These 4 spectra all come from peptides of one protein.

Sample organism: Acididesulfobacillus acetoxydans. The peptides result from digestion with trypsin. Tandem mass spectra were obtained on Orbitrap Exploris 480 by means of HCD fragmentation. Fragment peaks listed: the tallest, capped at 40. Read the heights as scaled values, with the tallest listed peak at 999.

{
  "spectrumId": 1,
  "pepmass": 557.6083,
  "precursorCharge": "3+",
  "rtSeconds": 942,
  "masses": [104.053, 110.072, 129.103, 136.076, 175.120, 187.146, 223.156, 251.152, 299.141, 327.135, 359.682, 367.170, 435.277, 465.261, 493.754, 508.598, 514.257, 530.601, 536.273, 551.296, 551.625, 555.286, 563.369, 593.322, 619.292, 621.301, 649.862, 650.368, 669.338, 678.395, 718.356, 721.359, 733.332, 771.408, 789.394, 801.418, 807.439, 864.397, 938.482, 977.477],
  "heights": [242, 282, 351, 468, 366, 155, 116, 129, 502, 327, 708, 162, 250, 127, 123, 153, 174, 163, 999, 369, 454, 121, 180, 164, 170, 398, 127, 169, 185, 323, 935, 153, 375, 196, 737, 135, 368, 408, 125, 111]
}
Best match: RVESM[Oxidation]NMEDKIFR, almost certain
Interpreted peaks: 175.120 [y1], 435.277 [y3], 563.369 [y4], 678.395 [y5], 807.439 [y6], 938.482 [y7], 619.292 [b5], 733.332 [b6], 367.170 [b6²⁺], 669.338 [b6-CH4SO], 536.273 [prec-CH4SO³⁺], 104.053 [imm(M)]

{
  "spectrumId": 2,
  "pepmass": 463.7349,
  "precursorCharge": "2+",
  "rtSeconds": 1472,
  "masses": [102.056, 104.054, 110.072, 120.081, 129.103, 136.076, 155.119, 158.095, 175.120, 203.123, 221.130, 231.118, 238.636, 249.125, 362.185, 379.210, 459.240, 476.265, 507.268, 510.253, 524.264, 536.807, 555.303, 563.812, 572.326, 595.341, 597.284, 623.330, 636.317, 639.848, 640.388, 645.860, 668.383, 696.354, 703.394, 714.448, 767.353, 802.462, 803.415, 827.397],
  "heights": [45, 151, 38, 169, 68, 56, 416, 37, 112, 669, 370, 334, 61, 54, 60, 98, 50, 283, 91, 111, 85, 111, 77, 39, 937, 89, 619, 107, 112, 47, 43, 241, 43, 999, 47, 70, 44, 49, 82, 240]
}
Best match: VMVSMFGR, almost certain
Interpreted peaks: 175.120 [y1], 379.210 [y3], 510.253 [y4], 597.284 [y5], 696.354 [y6], 827.397 [y7], 231.118 [b2], 158.095 [y1-NH3], 362.185 [y3-NH3], 203.123 [a2], 104.054 [imm(M)], 120.081 [imm(F)]
Probably mixed in: RFYGVMEGQFR/3 at m/z 463.90, with 507.268 [y4], 524.264 [b4], 623.330 [b5], 636.317 [y5], 767.353 [y6]

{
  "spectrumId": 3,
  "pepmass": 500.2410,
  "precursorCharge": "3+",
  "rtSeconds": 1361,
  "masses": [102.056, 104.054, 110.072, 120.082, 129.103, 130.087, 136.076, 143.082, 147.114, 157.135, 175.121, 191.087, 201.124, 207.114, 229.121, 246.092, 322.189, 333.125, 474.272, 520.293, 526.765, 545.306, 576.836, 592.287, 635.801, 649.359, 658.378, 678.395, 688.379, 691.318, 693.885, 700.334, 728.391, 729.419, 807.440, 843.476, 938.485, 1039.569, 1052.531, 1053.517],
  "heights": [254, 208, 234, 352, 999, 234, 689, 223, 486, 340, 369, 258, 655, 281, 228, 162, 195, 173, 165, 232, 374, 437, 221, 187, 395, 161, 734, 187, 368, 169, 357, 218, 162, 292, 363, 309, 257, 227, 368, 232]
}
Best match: VESMNMEDKIFR, almost certain
Interpreted peaks: 175.121 [y1], 322.189 [y2], 678.395 [y5], 807.440 [y6], 938.485 [y7], 1052.531 [y8], 526.765 [y8²⁺], 592.287 [y9²⁺], 635.801 [y10²⁺], 700.334 [y11²⁺], 229.121 [b2], 691.318 [y11-H2O²⁺], 201.124 [a2], 333.125 [internal SMN], 102.056 [imm(E)], 104.054 [imm(M)], 120.082 [imm(F)]

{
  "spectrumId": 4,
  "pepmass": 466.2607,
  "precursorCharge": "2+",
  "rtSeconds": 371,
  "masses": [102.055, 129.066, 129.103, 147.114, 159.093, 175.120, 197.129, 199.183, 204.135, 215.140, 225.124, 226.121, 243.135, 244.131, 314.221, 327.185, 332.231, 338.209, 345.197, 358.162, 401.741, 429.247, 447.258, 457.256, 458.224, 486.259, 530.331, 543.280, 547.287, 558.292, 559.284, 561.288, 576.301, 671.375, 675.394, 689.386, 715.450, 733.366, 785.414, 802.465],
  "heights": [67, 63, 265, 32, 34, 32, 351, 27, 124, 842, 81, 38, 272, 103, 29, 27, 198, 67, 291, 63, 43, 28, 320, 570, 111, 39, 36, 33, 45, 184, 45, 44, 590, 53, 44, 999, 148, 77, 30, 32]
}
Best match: EILEDKGK, almost certain
Interpreted peaks: 147.114 [y1], 204.135 [y2], 332.231 [y3], 447.258 [y4], 576.301 [y5], 689.386 [y6], 345.197 [y6²⁺], 802.465 [y7], 401.741 [y7²⁺], 243.135 [b2], 785.414 [b7], 129.103 [y1-H2O], 314.221 [y3-H2O], 429.247 [y4-H2O], 558.292 [y5-H2O], 671.375 [y6-H2O], 225.124 [b2-H2O], 338.209 [b3-H2O], 102.055 [a1], 215.140 [a2], 457.256 [prec-H2O²⁺], 244.131 [internal DK], 358.162 [internal LED], 486.259 [internal LEDK]

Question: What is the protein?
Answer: Transcription termination/antitermination protein NusG (nusG, A0A8S0W1Y4).

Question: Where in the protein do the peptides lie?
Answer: RVESMNMEDKIFR (25-37), VESMNMEDKIFR (26-37), EILEDKGK (143-150), VMVSMFGR (153-160).

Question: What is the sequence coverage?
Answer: 17% of the protein: 29 of 175 residues.